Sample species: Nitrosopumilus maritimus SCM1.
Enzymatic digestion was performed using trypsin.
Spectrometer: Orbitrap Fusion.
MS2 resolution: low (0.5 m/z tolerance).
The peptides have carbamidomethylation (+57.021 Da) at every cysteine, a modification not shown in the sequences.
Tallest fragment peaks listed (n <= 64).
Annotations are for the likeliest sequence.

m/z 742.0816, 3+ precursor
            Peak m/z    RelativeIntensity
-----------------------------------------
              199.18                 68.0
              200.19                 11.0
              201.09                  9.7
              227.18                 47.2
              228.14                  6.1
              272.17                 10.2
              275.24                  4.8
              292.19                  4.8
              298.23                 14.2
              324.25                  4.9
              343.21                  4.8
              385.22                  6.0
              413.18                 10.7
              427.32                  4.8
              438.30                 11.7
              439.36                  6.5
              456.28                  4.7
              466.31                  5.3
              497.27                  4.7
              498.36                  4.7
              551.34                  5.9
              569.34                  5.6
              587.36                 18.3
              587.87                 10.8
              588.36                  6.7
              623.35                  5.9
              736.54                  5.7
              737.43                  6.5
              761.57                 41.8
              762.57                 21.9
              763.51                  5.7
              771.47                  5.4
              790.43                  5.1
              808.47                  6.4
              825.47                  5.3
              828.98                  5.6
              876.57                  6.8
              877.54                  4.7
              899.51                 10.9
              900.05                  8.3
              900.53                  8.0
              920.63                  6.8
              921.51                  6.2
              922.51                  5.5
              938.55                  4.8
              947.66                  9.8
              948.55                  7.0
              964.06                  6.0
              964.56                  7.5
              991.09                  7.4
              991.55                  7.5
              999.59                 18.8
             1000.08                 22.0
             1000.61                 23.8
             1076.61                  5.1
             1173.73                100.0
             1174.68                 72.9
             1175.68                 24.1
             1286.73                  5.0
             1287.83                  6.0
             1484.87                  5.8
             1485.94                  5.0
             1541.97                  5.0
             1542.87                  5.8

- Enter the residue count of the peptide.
  21 residues long.

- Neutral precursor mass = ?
  Neutral mass: 2223.223 Da; formula: (m/z − 1.00728) × 3.

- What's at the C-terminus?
  Lysine, symbol K.

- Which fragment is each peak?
  199.18 -> a2, 227.18 -> b2, 275.24 -> y2, 298.23 -> b3, 427.32 -> b4, 438.30 -> y3, 498.36 -> b5, 569.34 -> b6, 587.36 -> y10++, 761.57 -> y6, 762.57 -> y6 isotope, 771.47 -> y14++, 876.57 -> y7, 877.54 -> y7 isotope, 899.51 -> y17++, 938.55 -> b10, 947.66 -> y8, 948.55 -> y8 isotope, 964.06 -> y18++, 999.59 -> y19++, 1076.61 -> y9, 1173.73 -> y10, 1174.68 -> y10 isotope, 1286.73 -> y11, 1484.87 -> y13, 1485.94 -> y13 isotope, 1541.97 -> y14, 1542.87 -> b16-H2O

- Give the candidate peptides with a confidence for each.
  IIAEAANGPTLPEADPIIYKK, secure, 99%